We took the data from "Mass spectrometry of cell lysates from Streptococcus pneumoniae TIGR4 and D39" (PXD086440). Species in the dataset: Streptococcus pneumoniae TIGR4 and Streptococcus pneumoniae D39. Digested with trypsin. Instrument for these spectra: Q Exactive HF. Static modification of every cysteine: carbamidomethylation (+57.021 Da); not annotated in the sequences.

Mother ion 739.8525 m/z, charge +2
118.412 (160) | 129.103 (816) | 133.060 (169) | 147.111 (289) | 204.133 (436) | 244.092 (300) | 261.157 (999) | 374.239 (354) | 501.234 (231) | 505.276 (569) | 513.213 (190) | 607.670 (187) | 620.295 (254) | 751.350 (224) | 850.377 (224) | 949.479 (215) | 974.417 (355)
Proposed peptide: KGEADQVMDMLGGK, probability 99%
Modified residues: none | Elemental formula: C60H103N17O22S2 | Calculated mass: 1477.6905 Da | Precursor error: -0.0 ppm | Protein: GMP synthase [glutamine-hydrolyzing] (guaA, Q04JQ8) | Observed mass: 1477.690 Da
Peak identities: 129.103 (y_1-H2O), 147.111 (y_1), 204.133 (y_2), 244.092 (internal DQ), 261.157 (y_3), 374.239 (y_4), 501.234 (b_5), 505.276 (y_5), 620.295 (y_6), 751.350 (y_7), 974.417 (b_9)